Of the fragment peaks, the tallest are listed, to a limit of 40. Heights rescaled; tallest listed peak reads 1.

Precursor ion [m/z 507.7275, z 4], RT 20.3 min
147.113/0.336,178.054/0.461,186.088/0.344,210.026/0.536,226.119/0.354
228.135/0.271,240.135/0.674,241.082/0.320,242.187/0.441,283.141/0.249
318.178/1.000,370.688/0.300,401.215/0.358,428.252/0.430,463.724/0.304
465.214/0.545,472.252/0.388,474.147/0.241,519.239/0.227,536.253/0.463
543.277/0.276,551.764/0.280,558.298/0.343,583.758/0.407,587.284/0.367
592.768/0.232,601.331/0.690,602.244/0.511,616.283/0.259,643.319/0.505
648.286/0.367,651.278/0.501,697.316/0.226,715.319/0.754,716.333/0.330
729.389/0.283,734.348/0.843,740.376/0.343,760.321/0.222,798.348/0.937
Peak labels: y1 = 147.113, b2 = 242.187, y3 = 318.178, y4-CH4SO = 401.215, b4 = 428.252, y8++ = 463.724, y4 = 465.214, y5-CH4SO = 472.252, y9-H2O++ = 519.239, y5 = 536.253, b5 = 543.277, y10-H2O++ = 583.758, y10++ = 592.768, y11-H2O++ = 648.286, y6 = 651.278, b7-H2O = 697.316, b7 = 715.319, y7-CH4SO = 734.348, y7 = 798.348
Assignment: LKADDGDEEEKFDAM(ox)GNK
ID confidence: 99%
Alternative assignments: none close
Formula: C83H130N22O35S
Theoretical neutral mass: 2026.8790 Da
Bond coverage: 12 of 17
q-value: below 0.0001
Source protein: Elongation factor 3 (FUG_LOCUS416569, A0A2H3GMK4)
Position in protein: 999-1016
Taxon: Gibberella zeae
Measured neutral mass: 2026.881 Da
Order not shown by the fragments: L1-K2, A3-D4, G6-D7, G16-N17

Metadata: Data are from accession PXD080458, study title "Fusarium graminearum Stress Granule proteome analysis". Species: Fusarium graminearum. Stress granule-enriched fraction separated by SDS-PAGE; bands excised and trypsin digested; EASY-nLC-1000 with PepMap C18, 90 min gradient; Q Exactive, positive mode, data-dependent top-10 HCD. Recorded for this sample: extract: stress granule-enriched fraction. Peptides were generated by digestion with trypsin. Note that the instrument was Q Exactive.